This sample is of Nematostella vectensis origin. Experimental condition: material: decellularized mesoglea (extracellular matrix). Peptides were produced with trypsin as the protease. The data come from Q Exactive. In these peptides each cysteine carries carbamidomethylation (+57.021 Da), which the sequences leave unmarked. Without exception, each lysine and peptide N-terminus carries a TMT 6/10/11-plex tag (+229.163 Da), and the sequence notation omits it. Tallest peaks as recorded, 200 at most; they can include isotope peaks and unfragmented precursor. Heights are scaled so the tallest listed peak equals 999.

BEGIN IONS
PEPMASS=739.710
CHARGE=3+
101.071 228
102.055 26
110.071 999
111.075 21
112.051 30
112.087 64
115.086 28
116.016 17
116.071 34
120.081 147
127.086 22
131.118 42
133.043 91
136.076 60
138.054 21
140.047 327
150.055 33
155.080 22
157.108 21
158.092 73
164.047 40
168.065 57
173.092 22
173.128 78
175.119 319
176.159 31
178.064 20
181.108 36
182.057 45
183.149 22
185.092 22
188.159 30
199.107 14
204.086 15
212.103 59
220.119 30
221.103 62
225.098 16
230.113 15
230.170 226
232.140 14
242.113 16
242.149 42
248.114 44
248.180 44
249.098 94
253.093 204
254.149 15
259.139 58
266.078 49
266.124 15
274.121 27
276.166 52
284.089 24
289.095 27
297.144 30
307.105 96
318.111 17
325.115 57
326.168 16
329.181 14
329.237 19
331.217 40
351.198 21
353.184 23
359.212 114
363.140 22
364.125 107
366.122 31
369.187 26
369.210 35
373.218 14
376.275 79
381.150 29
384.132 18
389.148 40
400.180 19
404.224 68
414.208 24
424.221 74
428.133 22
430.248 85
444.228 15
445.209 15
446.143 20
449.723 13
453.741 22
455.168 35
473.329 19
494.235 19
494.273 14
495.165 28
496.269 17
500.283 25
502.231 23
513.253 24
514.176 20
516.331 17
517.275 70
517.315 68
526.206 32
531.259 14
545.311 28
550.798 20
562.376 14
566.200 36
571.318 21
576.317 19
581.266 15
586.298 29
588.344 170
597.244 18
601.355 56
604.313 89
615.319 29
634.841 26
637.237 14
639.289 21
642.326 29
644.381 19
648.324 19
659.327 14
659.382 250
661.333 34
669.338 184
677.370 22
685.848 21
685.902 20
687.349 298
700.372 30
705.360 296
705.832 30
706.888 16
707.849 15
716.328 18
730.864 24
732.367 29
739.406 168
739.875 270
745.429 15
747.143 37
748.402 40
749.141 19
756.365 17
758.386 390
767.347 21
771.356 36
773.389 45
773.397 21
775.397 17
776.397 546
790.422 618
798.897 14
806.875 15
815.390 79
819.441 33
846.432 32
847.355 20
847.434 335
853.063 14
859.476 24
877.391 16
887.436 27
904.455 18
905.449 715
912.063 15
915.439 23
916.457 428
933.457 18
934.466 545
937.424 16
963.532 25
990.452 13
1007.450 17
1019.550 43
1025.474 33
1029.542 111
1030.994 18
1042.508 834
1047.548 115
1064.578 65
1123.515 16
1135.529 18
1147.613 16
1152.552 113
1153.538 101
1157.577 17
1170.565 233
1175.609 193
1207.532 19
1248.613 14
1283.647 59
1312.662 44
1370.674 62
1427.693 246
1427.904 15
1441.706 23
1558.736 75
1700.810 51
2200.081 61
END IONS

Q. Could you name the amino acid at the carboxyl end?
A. Arginine [R].

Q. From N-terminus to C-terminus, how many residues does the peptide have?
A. Residues: 19.

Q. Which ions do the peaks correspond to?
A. 175.119: y1 +R, 276.166: y2 +T, 404.224: y3 +Q, 588.344: y5 +AL, 659.382: y6 +A, 790.422: y7 +M, 905.449: y8 +D, 1042.508: y9 +H, 1170.565: y10 +Q, 1283.647: y11 +L, 642.326: y11^2+, 1370.674: y12 +S, 685.848: y12^2+, 359.212: b1 +E, 430.248: b2 +A, 604.313: b4 +SS, 705.360: b5 +T, 776.397: b6 +A, 847.434: b7 +A, 934.466: b8 +S, 1047.548: b9 +L, 1175.609: b10 +Q, 1312.662: b11 +H, 1427.693: b12 +D, 1558.736: b13 +M, 815.390: b14^2+ +A, 1700.810: b15 +A, 157.108: y1-H2O, 158.092: y1-NH3, 259.139: y2-NH3, 500.283: y4-NH3, 571.318: y5-NH3, 773.389: y7-NH3, 887.436: y8-H2O, 444.228: y8-H2O^2+, 1025.474: y9-NH3, 1152.552: y10-H2O, 1153.538: y10-NH3, 798.897: y15-NH3^2+, 586.298: b4-H2O, 687.349: b5-H2O, 758.386: b6-H2O, 916.457: b8-H2O, 1029.542: b9-H2O, 648.324: b11-NH3^2+, 705.832: b12-NH3^2+, 771.356: b13-NH3^2+, 806.875: b14-NH3^2+, 331.217: a1, 576.317: a4, 677.370: a5, 748.402: a6, 819.441: a7, 1019.550: a9, 1147.613: a10, 155.080: internal-TA-H2O, 173.092: internal-TA, 212.103: internal-QT-H2O, 225.098: internal-HD-CO, 230.113: internal-QT, 242.149: internal-LQ, 253.093: internal-HD, 266.124: internal-QH, 274.121: internal-MAA, 318.111: internal-DMA, 329.181: internal-SLQ, 381.150: internal-QHD, 384.132: internal-HDM, 389.148: internal-DMAA, 455.168: internal-HDMA, 494.235: internal-LQHD, 101.071: imm Q, 102.055: imm E, 110.071: imm H, 112.087: imm R-NH3, 230.170: cleaved tag, 111.075: imm H M+1

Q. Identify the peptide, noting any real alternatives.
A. EASSTAASLQHDMAALQTR
How sure: 99%
Close rivals: none found

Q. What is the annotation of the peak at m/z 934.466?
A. m/z 934.466 is identified as b8, representing the first 8 residues (EASSTAAS), charge 1+.